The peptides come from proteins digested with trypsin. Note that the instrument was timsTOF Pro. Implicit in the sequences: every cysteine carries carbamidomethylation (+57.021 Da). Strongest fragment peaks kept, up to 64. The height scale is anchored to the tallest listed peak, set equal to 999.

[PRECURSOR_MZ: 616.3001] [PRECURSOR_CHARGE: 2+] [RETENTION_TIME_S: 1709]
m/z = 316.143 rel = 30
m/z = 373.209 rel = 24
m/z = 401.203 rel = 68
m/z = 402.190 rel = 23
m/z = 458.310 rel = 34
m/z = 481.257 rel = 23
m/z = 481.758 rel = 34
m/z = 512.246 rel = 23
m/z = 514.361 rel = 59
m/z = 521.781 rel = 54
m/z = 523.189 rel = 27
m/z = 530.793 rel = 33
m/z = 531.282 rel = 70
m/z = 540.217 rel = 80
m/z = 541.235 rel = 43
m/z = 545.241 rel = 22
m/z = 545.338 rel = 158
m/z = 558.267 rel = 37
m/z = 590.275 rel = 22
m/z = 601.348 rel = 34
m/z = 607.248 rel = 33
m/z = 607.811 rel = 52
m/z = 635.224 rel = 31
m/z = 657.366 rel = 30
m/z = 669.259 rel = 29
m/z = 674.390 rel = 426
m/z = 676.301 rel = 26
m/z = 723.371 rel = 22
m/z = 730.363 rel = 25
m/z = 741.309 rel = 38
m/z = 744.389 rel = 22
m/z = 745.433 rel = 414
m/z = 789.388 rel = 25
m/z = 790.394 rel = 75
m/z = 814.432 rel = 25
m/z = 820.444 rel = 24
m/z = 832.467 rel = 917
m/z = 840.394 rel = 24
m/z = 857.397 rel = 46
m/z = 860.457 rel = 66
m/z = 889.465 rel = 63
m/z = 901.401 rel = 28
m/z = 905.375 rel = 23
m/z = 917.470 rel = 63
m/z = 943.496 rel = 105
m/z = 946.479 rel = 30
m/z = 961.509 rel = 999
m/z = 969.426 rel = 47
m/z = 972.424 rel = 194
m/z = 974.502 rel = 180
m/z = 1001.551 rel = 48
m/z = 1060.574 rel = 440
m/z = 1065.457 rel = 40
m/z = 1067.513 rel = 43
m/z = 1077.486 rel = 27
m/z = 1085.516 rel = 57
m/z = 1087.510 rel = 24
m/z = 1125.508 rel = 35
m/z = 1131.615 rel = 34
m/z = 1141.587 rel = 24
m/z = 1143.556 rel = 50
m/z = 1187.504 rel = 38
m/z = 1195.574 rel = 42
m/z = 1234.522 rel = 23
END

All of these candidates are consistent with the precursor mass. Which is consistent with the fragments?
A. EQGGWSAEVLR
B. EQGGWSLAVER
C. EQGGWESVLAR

C, peptide EQGGWESVLAR. Matched b and y fragment ions: 4 for A, 4 for B and 6 for C.

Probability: 0.99
Ion assignments: 458.310 (y4); 540.217 (b5-H2O); 545.338 (y5); 657.366 (y6-NH3); 669.259 (b6-H2O); 674.390 (y6); 860.457 (y7); 917.470 (y8); 969.426 (b9-NH3); 974.502 (y9); 1085.516 (y10-NH3)